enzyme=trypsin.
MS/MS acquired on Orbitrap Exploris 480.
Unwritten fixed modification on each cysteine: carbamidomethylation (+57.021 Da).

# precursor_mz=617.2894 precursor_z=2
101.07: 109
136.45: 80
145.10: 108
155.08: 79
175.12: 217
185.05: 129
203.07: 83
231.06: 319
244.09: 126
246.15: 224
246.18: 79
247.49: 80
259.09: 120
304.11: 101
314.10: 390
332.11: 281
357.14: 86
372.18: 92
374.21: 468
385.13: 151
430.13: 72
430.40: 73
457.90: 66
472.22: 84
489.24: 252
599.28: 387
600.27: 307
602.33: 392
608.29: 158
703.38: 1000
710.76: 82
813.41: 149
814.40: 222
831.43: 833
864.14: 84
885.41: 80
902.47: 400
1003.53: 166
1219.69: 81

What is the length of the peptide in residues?
Length: 11 residues.

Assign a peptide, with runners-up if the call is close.
DDTAQTINEAR (99%)

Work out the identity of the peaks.
101.07 imm Q | 175.12 y1+ | 203.07 a2+ | 231.06 b2+ | 244.09 int. NE | 246.15 y2+ | 304.11 a3+ | 314.10 b3-H2O+ | 332.11 b3+ | 385.13 b4-H2O+ | 472.22 y4-NH3+ | 489.24 y4+ | 602.33 y5+ | 608.29 p-H2O++ | 703.38 y6+ | 813.41 y7-H2O+ | 814.40 y7-NH3+ | 831.43 y7+ | 902.47 y8+ | 1003.53 y9+

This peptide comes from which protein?
Plasma membrane ATPase 2 (PMA2, P19657), residues 567 to 577.

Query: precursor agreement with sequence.
A theoretical m/z of 617.2889 puts the error at +0.8 ppm.

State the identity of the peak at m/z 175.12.
m/z 175.12 is labelled y1+, which refers to the last residue (R), charge 1+.